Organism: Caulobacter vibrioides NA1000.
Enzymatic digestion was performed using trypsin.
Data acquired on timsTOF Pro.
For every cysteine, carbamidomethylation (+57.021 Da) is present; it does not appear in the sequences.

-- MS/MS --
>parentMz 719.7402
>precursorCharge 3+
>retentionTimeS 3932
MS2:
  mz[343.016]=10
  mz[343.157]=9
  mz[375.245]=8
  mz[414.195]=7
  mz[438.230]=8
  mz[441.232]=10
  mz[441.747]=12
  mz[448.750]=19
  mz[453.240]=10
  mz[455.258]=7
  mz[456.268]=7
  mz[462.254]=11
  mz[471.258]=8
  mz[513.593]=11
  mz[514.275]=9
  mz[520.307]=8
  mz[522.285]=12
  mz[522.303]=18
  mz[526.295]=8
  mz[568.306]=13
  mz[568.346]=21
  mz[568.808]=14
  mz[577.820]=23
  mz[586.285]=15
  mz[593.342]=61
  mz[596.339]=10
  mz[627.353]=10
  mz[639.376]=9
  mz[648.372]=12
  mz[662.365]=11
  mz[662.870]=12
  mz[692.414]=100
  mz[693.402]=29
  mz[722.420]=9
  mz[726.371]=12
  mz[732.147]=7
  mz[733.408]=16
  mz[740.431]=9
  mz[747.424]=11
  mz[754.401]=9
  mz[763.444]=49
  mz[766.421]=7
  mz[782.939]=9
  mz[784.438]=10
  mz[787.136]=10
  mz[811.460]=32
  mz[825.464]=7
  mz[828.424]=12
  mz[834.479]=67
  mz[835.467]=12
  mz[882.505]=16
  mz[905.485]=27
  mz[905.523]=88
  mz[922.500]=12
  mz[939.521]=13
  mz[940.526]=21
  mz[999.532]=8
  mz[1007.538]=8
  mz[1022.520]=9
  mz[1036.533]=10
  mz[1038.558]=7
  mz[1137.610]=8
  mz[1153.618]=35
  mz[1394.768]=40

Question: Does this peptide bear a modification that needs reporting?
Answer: No.

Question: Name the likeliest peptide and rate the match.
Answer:
#1 IIGNAVATAAGVDVAAAVAFLSR - high

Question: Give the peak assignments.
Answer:
y4	522.30
y5	593.34
y6	692.41
y7	763.44
y8	834.48
y9	905.52
b6	568.35
b7	639.38
b8	740.43
b9	811.46
b10	882.51
b11	939.52
b13	1153.62
b16	1394.77
b8-H2O	722.42
b11-NH3	922.50

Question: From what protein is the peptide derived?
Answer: S-layer protein (rsaA, P35828), residues 143 to 165.